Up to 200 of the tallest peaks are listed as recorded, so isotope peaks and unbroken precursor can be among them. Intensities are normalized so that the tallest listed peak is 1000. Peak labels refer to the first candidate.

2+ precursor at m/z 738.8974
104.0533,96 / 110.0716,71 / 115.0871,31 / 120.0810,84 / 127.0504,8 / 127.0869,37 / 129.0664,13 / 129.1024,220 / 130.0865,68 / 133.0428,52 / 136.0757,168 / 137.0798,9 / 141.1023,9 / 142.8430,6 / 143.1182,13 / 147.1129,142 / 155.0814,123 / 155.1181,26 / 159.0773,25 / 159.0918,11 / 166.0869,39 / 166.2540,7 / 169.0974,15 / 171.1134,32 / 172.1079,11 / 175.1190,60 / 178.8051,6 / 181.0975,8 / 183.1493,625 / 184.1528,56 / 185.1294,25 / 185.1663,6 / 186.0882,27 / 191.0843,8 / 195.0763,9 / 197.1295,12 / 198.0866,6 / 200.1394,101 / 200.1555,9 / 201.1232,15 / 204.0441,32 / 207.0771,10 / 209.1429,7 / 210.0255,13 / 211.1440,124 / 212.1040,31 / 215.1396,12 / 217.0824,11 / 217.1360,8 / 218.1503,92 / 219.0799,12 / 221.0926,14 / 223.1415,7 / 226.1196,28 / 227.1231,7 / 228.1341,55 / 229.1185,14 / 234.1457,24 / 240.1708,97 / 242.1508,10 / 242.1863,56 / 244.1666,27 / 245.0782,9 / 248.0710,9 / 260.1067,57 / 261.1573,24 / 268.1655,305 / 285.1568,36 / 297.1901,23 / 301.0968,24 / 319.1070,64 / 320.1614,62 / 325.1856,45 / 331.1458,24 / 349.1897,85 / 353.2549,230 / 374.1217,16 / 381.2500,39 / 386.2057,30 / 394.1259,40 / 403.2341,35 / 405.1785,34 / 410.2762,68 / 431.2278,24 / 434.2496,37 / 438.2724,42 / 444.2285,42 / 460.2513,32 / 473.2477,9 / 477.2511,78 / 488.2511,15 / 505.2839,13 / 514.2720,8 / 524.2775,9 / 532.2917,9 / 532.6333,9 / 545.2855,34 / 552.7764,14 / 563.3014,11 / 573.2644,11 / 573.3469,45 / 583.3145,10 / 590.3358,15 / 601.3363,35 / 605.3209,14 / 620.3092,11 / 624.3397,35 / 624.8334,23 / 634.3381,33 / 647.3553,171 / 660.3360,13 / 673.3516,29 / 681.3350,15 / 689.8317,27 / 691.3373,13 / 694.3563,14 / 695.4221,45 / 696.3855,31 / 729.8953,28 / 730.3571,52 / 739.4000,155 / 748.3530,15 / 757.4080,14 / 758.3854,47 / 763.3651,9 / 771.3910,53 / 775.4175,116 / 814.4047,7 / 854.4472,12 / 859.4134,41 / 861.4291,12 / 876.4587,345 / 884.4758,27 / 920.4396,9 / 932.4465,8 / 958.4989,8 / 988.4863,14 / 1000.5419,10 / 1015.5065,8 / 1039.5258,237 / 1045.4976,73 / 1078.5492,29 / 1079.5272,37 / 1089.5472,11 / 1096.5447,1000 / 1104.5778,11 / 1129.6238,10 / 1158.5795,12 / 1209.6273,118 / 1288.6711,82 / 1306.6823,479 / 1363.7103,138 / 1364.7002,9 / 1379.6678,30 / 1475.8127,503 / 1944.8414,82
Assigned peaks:
- y1 +K, 147.1129
- y2 +A, 218.1503
- y3 +M, 349.1897
- y4 +Q, 477.2511
- y5 +L, 590.3358
- y6 +G, 647.3553
- y7 +Q, 775.4175
- y8 +T, 876.4587
- y9 +Y, 1039.5258
- y10 +G, 1096.5447
- y11 +I, 1209.6273
- y11^2, 605.3209
- y12 +P, 1306.6823
- y13 +G, 1363.7103
- b2 +LG, 171.1134
- b3 +P, 268.1655
- b4 +I, 381.2500
- b5 +G, 438.2724
- b6 +Y, 601.3363
- b10, 1000.5419
- y1-H2O, 129.1024
- y1-NH3, 130.0865
- y2-H2O, 200.1394
- y2-NH3, 201.1232
- y7-NH3, 758.3854
- y10-H2O, 1078.5492
- y10-NH3, 1079.5272
- y12-H2O, 1288.6711
- y13-H2O^2, 673.3516
- a2, 143.1182
- a3, 240.1708
- a4, 353.2549
- a5, 410.2762
- parent-H2O^2, 729.8953
- internal GP-CO, 127.0869
- internal GP, 155.0814
- internal PI-CO, 183.1493
- internal QG, 186.0882
- internal PI, 211.1440
- internal GY, 221.0926
- internal LQ, 242.1508
- internal QM, 260.1067
- internal GPIG, 325.1856
- internal QMA, 331.1458
- internal PIGY, 431.2278
- internal LQMA, 444.2285
- internal PIGYTQ, 660.3360
- imm(M), 104.0533
- imm(Y), 136.0757
- imm(Y) M+1, 137.0798
- internal PI-CO M+1, 184.1528
Proposed peptide: LGPIGYTQGLQMAK (99%)
PTMs: none
Chemical formula: C66H109N17O19S
Calculated mass: 1475.7806 Da
Share of listed intensity explained: 67%
Species: Nematostella vectensis

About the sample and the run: This one is from Nematostella vectensis. The protein sample was treated with trypsin for digestion. Instrument | Q Exactive. Where isotope peaks gave a fragment's charge, it was converted to its singly charged m/z.